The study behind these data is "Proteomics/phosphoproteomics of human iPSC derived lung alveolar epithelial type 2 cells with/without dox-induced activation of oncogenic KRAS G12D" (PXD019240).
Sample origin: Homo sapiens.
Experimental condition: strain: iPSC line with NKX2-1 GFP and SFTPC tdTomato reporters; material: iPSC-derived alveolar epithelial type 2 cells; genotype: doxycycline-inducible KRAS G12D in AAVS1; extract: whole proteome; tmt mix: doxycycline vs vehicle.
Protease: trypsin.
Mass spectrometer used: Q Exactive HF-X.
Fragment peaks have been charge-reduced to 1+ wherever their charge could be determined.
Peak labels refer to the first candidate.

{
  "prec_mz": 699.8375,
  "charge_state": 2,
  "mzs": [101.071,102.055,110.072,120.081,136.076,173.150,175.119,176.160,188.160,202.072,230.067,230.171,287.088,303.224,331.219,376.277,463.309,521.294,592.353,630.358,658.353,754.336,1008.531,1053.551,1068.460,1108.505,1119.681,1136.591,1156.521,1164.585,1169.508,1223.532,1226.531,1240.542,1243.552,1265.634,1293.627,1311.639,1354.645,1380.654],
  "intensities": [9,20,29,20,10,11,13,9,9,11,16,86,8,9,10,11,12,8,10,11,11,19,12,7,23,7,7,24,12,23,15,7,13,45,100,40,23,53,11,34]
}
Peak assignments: no ion series assigned
ID: no confident match
Neutral mass: 1397.660 Da